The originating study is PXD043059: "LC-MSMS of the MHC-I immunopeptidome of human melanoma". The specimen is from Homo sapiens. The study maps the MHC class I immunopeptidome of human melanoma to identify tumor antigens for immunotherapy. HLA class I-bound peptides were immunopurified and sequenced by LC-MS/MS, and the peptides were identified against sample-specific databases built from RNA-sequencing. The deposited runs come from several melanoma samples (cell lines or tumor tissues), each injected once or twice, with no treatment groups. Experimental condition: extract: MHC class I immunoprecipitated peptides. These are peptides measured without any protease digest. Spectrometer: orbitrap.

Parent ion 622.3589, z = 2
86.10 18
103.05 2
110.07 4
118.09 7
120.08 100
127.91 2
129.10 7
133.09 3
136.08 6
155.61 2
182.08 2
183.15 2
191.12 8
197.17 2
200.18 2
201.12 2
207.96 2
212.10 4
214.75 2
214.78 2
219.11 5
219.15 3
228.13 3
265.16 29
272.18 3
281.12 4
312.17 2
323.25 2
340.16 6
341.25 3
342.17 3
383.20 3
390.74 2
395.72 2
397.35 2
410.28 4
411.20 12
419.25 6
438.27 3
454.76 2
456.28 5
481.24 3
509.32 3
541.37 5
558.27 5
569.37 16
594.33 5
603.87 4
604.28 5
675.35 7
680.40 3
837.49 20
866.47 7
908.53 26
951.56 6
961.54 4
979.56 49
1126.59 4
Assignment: KVIDLPGGGAAFV
Posterior probability: 99%
Modifications: none; Molecular formula: C58H94N14O16; Calculated monoisotopic mass: 1242.6972 Da; Mass error: +4.8 ppm; Share of listed intensity explained: 76%; Bond coverage: 8 of 12; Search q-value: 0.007; Measured neutral mass: 1242.703 Da
Fragment matches: {"imm F": 120.08, "b11": 979.56, "y2": 265.16, "b10": 908.53, "b9": 837.49, "imm L/I": 86.10, "b5": 569.37, "internal PGGGAA": 411.20, "internal AF-CO": 191.12, "y8": 675.35, "y1": 118.09, "b9²⁺": 419.25, "a11": 951.56, "internal PGGGA": 340.16, "a5": 541.37, "internal AF": 219.11, "b4": 456.28, "b11-H2O": 961.54, "internal PGG": 212.10, "b4-H2O": 438.27, "b3": 341.25, "b10²⁺": 454.76, "b8²⁺": 390.74, "b3-H2O": 323.25, "a2": 200.18}